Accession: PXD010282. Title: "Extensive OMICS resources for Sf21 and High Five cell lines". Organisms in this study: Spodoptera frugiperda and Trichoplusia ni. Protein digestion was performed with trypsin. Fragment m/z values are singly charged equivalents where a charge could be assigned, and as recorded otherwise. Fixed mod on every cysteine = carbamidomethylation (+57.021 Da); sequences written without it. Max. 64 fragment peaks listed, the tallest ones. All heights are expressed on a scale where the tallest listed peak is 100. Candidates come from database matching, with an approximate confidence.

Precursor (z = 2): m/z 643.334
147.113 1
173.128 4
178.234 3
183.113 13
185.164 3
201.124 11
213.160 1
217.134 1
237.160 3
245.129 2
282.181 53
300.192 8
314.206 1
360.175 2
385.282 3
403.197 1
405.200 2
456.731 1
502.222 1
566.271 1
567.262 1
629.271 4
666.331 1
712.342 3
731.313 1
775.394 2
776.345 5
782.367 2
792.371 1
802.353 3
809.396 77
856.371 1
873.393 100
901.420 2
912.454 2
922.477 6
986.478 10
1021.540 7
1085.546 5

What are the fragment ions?
629.271: y5
776.345: y6 +F
873.393: y7 +P
986.478: y8 +I
1085.546: y9 +V
201.124: b2 +VT
300.192: b3 +V
712.342: y6-CH4SO
809.396: y7-CH4SO
856.371: y7-NH3
922.477: y8-CH4SO
183.113: b2-H2O
282.181: b3-H2O
173.128: a2
185.164: internal-VI-CO
213.160: internal-VI
217.134: internal-PF-CO
245.129: internal-PF
314.206: internal-TVI

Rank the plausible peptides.
VTVIPFYM(ox)GSR
Est. probability: 0.99
Close rivals: n/a

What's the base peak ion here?
The signal at m/z 873.393 is annotated y7: the last 7 residues (PFYMGSR), charge 1+.